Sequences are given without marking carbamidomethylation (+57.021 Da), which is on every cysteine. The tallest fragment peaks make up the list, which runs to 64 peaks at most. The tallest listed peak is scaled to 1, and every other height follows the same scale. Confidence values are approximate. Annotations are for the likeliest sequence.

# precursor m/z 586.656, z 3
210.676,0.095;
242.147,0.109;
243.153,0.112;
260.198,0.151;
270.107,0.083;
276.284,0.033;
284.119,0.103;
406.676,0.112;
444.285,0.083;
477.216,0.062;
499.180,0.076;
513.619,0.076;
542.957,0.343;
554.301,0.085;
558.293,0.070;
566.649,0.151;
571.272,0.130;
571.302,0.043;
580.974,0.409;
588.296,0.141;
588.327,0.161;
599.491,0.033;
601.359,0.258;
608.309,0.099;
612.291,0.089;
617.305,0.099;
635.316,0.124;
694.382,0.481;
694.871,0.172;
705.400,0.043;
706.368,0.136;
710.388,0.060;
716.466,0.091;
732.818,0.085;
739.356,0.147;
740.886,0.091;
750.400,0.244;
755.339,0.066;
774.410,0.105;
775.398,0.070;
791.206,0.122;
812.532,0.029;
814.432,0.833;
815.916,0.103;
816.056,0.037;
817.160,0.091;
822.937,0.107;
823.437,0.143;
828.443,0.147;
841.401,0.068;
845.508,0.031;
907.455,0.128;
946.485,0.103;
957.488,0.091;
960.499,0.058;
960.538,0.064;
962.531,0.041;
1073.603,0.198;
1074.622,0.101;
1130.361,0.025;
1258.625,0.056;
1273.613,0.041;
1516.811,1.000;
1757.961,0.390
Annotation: 260.198 y2 +IK, 716.466 y6, 845.508 y7 +E, 960.538 y8 +D, 1073.603 y9 +L, 601.359 y10^2+ +K, 694.382 y12^2+ +GE, 1516.811 y13 +E, 822.937 y14^2+ +Q, 242.147 b2 +LQ, 750.400 y13-17^2+, 814.432 y14-17^2+, 740.886 b13-18^2+, 580.974 prec-17^3+, 1757.961 prec, 823.437 y14^2+ isotope
Assignment: LQEGEKLDETELLIK, confident
Mods: none; Calculated mass: 1756.9458 Da; Intensity explained: 50%; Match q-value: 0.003; Protein match: Uncharacterized protein (SAMN05444388_11568, A0A1M5V0J2); Organism: Flavobacterium johnsoniae; Measured neutral mass: 1756.946 Da; Specificity: one end was not made by the enzyme; Order not fixed by the main ion series: G4-E5, T10-L13, I14-K15

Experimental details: Sampled organism(s): Flavobacterium johnsoniae. Proteolysis was carried out with trypsin. Instrument used: timsTOF Pro.